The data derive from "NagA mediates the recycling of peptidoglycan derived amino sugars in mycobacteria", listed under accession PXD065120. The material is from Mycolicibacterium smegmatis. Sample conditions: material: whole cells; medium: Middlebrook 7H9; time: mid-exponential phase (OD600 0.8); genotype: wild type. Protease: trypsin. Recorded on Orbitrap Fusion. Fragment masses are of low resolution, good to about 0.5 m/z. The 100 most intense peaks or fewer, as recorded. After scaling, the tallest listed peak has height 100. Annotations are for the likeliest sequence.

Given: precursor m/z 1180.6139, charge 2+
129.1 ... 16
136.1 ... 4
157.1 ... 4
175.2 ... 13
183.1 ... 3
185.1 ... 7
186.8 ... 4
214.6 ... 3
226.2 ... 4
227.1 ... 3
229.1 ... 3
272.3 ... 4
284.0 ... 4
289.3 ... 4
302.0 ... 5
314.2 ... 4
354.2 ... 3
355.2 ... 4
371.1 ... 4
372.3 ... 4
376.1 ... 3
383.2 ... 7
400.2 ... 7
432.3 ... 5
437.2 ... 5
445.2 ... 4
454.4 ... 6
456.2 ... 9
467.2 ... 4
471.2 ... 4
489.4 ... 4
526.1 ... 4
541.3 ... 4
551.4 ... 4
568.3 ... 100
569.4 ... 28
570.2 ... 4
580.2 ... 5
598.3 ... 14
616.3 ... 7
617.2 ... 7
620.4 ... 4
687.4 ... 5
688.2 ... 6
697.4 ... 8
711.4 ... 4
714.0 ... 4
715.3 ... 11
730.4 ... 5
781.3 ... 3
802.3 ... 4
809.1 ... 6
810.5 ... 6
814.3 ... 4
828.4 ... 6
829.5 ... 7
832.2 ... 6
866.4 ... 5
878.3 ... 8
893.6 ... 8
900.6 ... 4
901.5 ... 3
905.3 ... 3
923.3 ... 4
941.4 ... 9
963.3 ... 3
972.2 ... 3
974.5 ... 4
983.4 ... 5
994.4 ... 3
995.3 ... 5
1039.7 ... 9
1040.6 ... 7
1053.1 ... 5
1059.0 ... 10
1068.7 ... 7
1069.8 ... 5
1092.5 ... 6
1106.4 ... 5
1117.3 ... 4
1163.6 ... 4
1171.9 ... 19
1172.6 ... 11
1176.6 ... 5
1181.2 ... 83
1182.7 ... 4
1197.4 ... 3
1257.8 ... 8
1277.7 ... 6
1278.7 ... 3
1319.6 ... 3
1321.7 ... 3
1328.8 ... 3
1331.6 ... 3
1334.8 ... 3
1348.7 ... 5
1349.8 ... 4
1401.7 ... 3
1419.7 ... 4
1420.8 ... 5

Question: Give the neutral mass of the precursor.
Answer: 2359.213 Da [(m/z − 1.00728) × 2].

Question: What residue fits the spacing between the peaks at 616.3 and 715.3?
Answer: The gap is 99.0, which matches valine (V), residue mass 99.1.

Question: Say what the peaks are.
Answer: 175.2 y1+, 400.2 y3+, 471.2 y4+, 568.3 y5+, 1039.7 y10+, 1176.6 y11+, 1277.7 y12+, 1348.7 y13+, 1419.7 y14+, 1059.0 y21++, 616.3 b6+, 715.3 b7+, 828.4 b8+, 941.4 b9+, 1321.7 b13+, 157.1 y1-H2O+, 383.2 y3-NH3+, 551.4 y5-NH3+, 1331.6 y13-NH3+, 1401.7 y14-H2O+, 284.0 b3-H2O+, 598.3 b6-H2O+, 697.4 b7-H2O+, 810.5 b8-H2O+, 687.4 a7+, 1171.9 p-H2O++, 569.4 y5+ 13C, 1040.6 y10+ 13C, 1278.7 y12+ 13C, 1349.8 y13+ 13C

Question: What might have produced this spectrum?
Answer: EDGAKDVIIAATHGVLSDPAPQR
How sure: very high

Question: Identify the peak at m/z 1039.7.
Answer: For m/z 1039.7, the assignment is y10+: the last 10 residues (GVLSDPAPQR), charge 1+.

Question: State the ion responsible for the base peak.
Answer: The signal at m/z 568.3 corresponds to y5+, namely the last 5 residues (PAPQR), charge 1+.

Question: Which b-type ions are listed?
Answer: b6, b7, b8, b9 and b13.